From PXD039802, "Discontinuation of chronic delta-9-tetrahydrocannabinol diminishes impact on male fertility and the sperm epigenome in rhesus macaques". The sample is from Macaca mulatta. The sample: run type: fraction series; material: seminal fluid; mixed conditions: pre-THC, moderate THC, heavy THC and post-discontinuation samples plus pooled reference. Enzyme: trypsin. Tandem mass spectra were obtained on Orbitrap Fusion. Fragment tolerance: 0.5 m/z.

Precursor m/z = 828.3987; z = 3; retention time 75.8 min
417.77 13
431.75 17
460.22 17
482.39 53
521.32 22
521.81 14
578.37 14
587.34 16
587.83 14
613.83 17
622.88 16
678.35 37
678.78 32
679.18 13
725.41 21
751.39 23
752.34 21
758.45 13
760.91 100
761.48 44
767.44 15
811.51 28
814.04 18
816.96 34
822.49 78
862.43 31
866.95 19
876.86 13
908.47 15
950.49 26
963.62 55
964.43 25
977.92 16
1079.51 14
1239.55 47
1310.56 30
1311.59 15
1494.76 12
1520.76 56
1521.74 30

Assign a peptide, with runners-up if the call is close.
[+304.2071]-FSWHTPLAC[+57.0215]EQATEC[+57.0215]SVR (0.99)

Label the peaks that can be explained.
| m/z | ion |
|---|---|
| 521.32 | y4 |
| 751.39 | y6 |
| 950.49 | y8 |
| 1079.51 | y9 |
| 1239.55 | y10 |
| 1310.56 | y11 |
| 1520.76 | y13 |
| 760.91 | y13++ |
| 811.51 | y14++ |
| 678.35 | y17+++ |
| 725.41 | b3 |
| 862.43 | b4 |
| 431.75 | b4++ |
| 963.62 | b5 |
| 482.39 | b5++ |
| 622.88 | b8++ |
| 767.44 | b10++ |
| 866.95 | b12++ |
| 758.45 | b10-H2O++ |
| 908.47 | b13-H2O++ |
| 587.34 | b7++ or y15+++ |
| 964.43 | b5 isotope |
| 1311.59 | y11 isotope |
| 1521.74 | y13 isotope |

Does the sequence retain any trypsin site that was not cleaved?
Missed cleavages: none.

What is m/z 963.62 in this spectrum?
m/z 963.62 is labelled b5, which refers to the first 5 residues (FSWHT), charge 1+.

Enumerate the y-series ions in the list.
y4, y6, y8, y9, y10, y11, y13, y14 and y17.

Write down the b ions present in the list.
b3, b4, b5, b8, b10 and b12.